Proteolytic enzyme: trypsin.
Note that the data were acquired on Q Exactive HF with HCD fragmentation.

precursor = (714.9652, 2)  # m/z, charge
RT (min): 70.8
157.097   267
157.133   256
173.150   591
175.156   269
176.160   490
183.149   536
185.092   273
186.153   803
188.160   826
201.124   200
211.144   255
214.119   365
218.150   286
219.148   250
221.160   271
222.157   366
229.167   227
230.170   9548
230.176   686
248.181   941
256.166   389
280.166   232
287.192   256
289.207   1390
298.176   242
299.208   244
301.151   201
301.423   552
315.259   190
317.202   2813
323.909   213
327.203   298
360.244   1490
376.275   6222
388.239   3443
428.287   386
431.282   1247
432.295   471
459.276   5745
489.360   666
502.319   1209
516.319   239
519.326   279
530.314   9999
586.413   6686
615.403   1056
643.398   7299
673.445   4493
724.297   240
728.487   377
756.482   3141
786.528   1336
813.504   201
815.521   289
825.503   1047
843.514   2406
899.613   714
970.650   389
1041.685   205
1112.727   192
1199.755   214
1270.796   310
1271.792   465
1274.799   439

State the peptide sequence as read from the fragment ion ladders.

The precursor is at m/z 714.9652, its charge is 2+, and its neutral mass is 1427.916 Da.

y series, C-terminal residue first, counted from water plus a proton (19.018):
y1 376.275: +357.257 = K(+229.16)
y2 489.360: +113.085 = L/I
y3 586.413: +97.053 = P
y4 673.445: +87.032 = S
y5 786.528: +113.083 = L/I
y6 899.613: +113.085 = L/I
y7 970.650: +71.037 = A
y8 1041.685: +71.035 = A
y9 1112.727: +71.042 = A
The gap from the last y ion to the whole peptide (MH+) is 316.20, which corresponds to S with the terminal +229.16

From a start of one proton (1.007), the b ions read from the N-terminal end:
b1 317.202: +316.195 = S with the terminal +229.16
b2 388.239: +71.037 = A
b3 459.276: +71.037 = A
b4 530.314: +71.038 = A
b5 643.398: +113.084 = L/I
b6 756.482: +113.084 = L/I
b7 843.514: +87.032 = S
MH+ less water exceeds the last b ion by 567.40, corresponding to a stretch of undetermined residues

The peptide that matches is [+229.1629]-SAAALLSPIK[+229.1629], with a calculated mass of 1427.912 Da. The mass differences alone cannot distinguish L from I.

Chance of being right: 99%
Explained peaks: internal SP-CO = 157.097, internal PI-CO = 183.149, internal SP = 185.092, internal LS = 201.124, internal PI = 211.144, internal AAA = 214.119, whole tag = 230.170, internal AAL = 256.166, internal LSP-H2O = 280.166, a1 = 289.207, internal LSP = 298.176, b1 = 317.202, internal AAAL = 327.203, a2 = 360.244, y1 = 376.275, b2 = 388.239, a3 = 431.282, b3 = 459.276, y2 = 489.360, a4 = 502.319, b4 = 530.314, y3 = 586.413, a5 = 615.403, b5 = 643.398, y4 = 673.445, a6 = 728.487, b6 = 756.482, y5 = 786.528, a7 = 815.521, b7-H2O = 825.503, b7 = 843.514, y6 = 899.613, y7 = 970.650, y8 = 1041.685, y9 = 1112.727